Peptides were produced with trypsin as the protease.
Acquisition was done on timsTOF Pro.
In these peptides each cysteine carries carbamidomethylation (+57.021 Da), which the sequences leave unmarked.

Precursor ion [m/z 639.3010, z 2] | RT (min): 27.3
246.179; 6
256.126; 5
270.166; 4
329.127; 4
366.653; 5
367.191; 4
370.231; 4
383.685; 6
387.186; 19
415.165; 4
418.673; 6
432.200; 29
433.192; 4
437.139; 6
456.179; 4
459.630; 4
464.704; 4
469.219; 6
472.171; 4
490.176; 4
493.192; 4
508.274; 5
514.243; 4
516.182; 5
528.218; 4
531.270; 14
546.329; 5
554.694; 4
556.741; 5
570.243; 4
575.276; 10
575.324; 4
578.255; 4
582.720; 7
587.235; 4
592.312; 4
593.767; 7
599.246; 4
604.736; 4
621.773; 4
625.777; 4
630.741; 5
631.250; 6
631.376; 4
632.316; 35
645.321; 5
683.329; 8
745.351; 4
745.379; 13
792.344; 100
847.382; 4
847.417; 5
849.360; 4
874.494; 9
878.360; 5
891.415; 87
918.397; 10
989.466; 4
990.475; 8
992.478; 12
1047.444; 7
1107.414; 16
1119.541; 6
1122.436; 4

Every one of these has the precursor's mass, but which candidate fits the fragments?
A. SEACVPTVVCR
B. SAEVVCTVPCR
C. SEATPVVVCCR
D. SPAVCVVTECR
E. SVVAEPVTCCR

Candidate B, SAEVVCTVPCR. Matches (b and y ions) = 2 for A, 7 for B, 2 for C, 1 for D and 1 for E.

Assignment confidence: 99%
Ion assignments:
ion	m/z
y3 +PCR	432.200
y4 +V	531.270
y5 +T	632.316
y6 +C	792.344
y7 +V	891.415
y8 +V	990.475
b4	387.186
y4-NH3	514.243